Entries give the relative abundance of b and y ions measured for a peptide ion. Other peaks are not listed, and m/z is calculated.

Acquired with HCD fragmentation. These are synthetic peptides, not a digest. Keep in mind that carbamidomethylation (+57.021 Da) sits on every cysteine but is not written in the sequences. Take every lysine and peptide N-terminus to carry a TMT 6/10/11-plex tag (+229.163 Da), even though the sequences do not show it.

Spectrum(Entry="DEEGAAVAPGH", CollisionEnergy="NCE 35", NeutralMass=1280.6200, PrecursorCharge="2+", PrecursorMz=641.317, mz=np.array([156.077,213.098,310.151,345.197,381.188,474.240,603.282,660.304,731.341,802.378,901.446,972.484,1126.558]), intensity=np.array([79.0,25.0,100.0,5.0,17.0,4.0,6.0,5.0,21.0,56.0,43.0,38.0,3.0]), ann=["y1","y2","y3","b1","y4","b2","b3","b4","b5","b6","b7","b8","b10"])

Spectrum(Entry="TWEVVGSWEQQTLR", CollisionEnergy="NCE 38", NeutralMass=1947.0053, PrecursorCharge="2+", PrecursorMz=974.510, mz=np.array([175.119,288.203,331.218,389.251,517.309,645.368,646.340,745.408,774.410,844.477,901.498,960.490,988.530,1047.522,1104.543,1203.612,1302.680,1303.652,1431.711,1617.802,1773.901]), intensity=np.array([46.0,22.0,71.0,6.0,33.0,38.0,100.0,53.0,6.0,32.0,15.0,8.0,22.0,12.0,46.0,43.0,30.0,23.0,27.0,15.0,8.0]), ann=["y1","y2","b1","y3","y4","y5","b3","b4","y6","b5","b6","y7","b7","y8","y9","y10","y11","b9","b10","y13","b13"])

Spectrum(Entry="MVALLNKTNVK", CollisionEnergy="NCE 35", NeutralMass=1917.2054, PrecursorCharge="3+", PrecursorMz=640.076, mz=np.array([361.211,376.276,460.279,475.344,524.350,531.316,581.371,589.387,614.896,637.913,644.400,665.420,690.435,694.456,722.442,729.974,757.484,771.976,779.508,871.527,1047.693,1161.736,1274.820]), intensity=np.array([100.0,76.0,67.0,27.0,20.0,60.0,38.0,34.0,41.0,53.0,57.0,20.0,43.0,30.0,36.0,57.0,24.0,23.0,55.0,14.0,3.0,7.0,3.0]), ann=["b1","y1","b2","y2","y5++","b3","y6++","y3","b7++","y7++","b4","b8++","y4","y8++","b9++","y9++","b5","b10++","y10++","b6","y5","y6","y7"])

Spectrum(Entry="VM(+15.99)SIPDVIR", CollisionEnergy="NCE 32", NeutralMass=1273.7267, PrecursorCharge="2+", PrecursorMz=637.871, mz=np.array([175.119,288.203,329.239,387.271,476.274,563.306,599.351,676.390,712.435,799.467,888.470,946.503,987.538,1100.622]), intensity=np.array([46.0,4.0,32.0,100.0,4.0,7.0,13.0,26.0,10.0,12.0,46.0,11.0,18.0,12.0]), ann=["y1","y2","b1","y3","b2","b3","y5","b4","y6","y7","b6","y8","b7","b8"])

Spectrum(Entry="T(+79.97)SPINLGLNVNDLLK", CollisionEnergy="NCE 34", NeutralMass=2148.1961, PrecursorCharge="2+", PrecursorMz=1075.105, mz=np.array([376.276,411.184,489.360,498.216,595.269,602.444,708.353,717.471,822.396,826.501,831.514,930.582,935.480,992.502,1044.625,1105.586,1157.709,1214.731,1219.629,1318.697,1327.815,1432.740,1441.858,1547.767,1554.942,1651.994,1660.851,1739.026,1773.935]), intensity=np.array([100.0,66.0,40.0,33.0,3.0,94.0,15.0,17.0,21.0,3.0,39.0,19.0,20.0,6.0,39.0,8.0,15.0,64.0,4.0,3.0,25.0,5.0,25.0,8.0,4.0,40.0,3.0,27.0,3.0]), ann=["y1","b1","y2","b2","b3","y3","b4","y4","b5","y13++","y5","y6","b6","b7","y7","b8","y8","y9","b9","b10","y10","b11","y11","b12","y12","y13","b13","y14","b14"])

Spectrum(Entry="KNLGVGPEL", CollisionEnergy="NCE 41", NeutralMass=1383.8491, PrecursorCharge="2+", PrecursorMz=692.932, mz=np.array([132.102,261.145,358.197,415.219,436.292,485.826,514.337,562.863,587.428,627.385,701.471,814.555,871.577,970.645,1027.666]), intensity=np.array([3.0,2.0,15.0,5.0,100.0,20.0,30.0,1.0,15.0,4.0,20.0,11.0,26.0,5.0,5.0]), ann=["y1","y2","y3","y4","b4++","b5++","b6++","b7++","b1","b8++","b2","b3","b4","b5","b6"])